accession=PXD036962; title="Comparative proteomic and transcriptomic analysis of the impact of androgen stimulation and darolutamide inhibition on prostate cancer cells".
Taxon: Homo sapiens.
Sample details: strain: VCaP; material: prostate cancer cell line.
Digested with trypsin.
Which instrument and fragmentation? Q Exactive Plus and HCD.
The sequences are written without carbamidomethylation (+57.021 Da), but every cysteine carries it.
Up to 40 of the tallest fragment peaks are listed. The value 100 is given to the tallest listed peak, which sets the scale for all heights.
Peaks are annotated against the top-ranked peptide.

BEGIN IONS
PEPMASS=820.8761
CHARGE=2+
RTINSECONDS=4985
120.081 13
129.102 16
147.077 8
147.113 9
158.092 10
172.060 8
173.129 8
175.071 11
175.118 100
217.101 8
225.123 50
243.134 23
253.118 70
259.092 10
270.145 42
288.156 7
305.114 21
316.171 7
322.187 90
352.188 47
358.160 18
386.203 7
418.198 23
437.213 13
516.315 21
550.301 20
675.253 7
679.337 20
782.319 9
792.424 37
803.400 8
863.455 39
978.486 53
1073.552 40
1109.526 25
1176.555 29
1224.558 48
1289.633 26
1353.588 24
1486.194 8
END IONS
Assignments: {"y1": 175.118, "y2": 322.187, "y3": 437.213, "y4": 550.301, "y5": 679.337, "y6": 792.424, "y7": 863.455, "y8": 978.486, "y9": 1109.526, "y10": 1224.558, "y11": 1353.588, "b2": 175.071, "b3": 288.156, "y1-NH3": 158.092, "b3-H2O": 270.145, "a2": 147.077, "int(LE-H2O)": 225.123, "int(LE)": 243.134, "int(LED)": 358.160, "Imm-F": 120.081}
Interpretation: SSLEDMDALELDFR, secure
Elemental formula: C69H109N17O27S
Calculated monoisotopic mass: 1639.7400 Da
Mass error: -1.4 ppm
Intensity explained: 63%
Protein match: Trinucleotide repeat-containing gene 18 protein (TNRC18, O15417)
Protein positions: 1471-1484
Observed mass: 1639.738 Da
Order not shown by the fragments: none